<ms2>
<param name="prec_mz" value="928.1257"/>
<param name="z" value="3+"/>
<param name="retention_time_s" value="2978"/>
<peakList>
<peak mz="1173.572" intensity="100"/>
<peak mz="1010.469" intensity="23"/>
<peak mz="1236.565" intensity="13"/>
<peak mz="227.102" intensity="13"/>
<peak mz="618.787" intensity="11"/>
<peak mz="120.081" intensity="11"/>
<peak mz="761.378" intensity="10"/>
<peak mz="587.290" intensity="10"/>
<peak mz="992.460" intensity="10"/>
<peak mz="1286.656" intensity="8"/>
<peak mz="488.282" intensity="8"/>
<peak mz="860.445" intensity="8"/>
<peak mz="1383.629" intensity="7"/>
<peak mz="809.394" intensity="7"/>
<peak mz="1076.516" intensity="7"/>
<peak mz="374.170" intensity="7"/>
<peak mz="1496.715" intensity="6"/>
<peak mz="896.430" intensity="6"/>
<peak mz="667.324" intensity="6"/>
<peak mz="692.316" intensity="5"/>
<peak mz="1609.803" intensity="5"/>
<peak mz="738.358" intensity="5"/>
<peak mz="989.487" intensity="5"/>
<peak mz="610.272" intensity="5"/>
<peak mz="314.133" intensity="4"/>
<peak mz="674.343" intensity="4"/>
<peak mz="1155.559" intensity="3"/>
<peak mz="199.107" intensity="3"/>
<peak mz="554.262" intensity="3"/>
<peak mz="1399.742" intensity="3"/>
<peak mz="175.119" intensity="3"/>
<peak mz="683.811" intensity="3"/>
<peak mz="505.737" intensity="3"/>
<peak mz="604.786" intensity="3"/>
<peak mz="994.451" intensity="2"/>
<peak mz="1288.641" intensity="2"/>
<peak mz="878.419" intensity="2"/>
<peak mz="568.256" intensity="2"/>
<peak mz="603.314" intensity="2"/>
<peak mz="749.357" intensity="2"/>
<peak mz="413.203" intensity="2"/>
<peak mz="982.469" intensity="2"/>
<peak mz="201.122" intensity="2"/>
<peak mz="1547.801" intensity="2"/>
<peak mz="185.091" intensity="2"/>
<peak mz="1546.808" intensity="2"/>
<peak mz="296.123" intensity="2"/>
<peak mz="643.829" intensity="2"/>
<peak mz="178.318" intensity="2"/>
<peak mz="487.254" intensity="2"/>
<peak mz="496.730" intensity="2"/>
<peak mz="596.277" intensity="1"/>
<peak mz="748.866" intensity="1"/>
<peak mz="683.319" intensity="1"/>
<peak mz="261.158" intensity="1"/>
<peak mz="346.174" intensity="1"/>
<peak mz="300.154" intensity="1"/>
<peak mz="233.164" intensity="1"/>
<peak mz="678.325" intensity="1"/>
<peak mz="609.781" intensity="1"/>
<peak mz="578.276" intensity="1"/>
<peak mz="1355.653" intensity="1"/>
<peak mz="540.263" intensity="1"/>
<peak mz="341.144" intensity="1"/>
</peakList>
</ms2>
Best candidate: DIAMHVAASNPEFLLPSEVSADAIER
Chance of being right: 0.99
Other contenders: none close
Elemental formula: C121H192N32O41S | Theoretical neutral mass: 2781.3643 Da | Precursor error: -3.3 ppm | Share of listed intensity explained: 95% | Cleavages seen: 20 of 25
Fragment matches: y_1 (175.119); y_4 (488.282); y_5 (603.314); y_6 (674.343); y_7 (761.378); y_8 (860.445); y_9 (989.487); y_10 (1076.516); y_11 (1173.572); y_11++ (587.290); y_12 (1286.656); y_12++ (643.829); y_13 (1399.742); y_14 (1546.808); b_3 (300.154); b_5 (568.256); b_6 (667.324); b_7 (738.358); b_8 (809.394); b_9 (896.430); b_10 (1010.469); b_10++ (505.737); b_11++ (554.262); b_12 (1236.565); b_12++ (618.787); b_13 (1383.629); b_13++ (692.316); b_14 (1496.715); b_14++ (748.866); b_15 (1609.803); y_11-H2O (1155.559); b_9-H2O (878.419); b_10-H2O (992.460); b_10-H2O++ (496.730); b_12-H2O++ (609.781); b_12-NH3++ (610.272); b_13-H2O++ (683.319); b_13-NH3++ (683.811); a_2 (201.122); a_5 (540.263); a_10 (982.469); int(PS) (185.091); int(PE-CO) (199.107); int(PE) (227.102); int(FL-CO) (233.164); int(FL) (261.158); int(PSE-H2O) (296.123); int(PSE) (314.133); int(NPE) (341.144); int(PEF) (374.170); int(PSEV) (413.203); int(PEFL) (487.254); Imm-F (120.081); y_14 M+1 (1547.801)

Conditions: Peptides were produced with trypsin as the protease. Fragmentation by HCD; spectra measured on LTQ Orbitrap Elite.